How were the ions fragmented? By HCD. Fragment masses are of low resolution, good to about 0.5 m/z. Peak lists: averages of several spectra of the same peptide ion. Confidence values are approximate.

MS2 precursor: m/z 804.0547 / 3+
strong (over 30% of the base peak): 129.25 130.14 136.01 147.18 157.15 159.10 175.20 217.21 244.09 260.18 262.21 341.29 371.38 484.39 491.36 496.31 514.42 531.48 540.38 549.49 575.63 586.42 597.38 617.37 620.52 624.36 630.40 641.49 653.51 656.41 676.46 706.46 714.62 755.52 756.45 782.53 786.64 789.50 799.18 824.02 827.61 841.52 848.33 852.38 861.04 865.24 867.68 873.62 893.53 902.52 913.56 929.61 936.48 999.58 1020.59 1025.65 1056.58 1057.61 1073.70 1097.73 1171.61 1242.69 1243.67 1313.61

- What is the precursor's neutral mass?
  2409.142 Da, the result of (m/z minus 1.00728) times 3.

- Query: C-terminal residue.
  Lysine, i.e. K.

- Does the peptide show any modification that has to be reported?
  Yes: carbamidomethylation on C19.

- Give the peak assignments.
  755.52 = b7 or y6, 1056.58 = y9, 656.41 = y5, 999.58 = y8, 1171.61 = y10, 1057.61 = y9 iso1, 706.46 = b15(2+), 147.18 = y1, 620.52 = b13(2+), 902.52 = y7, 549.49 = b11(2+), 262.21 = y2, 1242.69 = y11, 496.31 = y4, 1097.73 = b11, 1313.61 = y12, 514.42 = b4, 1243.67 = y11 iso1

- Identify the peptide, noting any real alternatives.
  IRPFPSGPSSAAADGPFVC[Carbamidomethyl]SFDK
Certainty: 0.99
Competing matches: none found

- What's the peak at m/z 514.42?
  What appears at m/z 514.42 is b4, namely the first 4 residues (IRPF), charge 1+.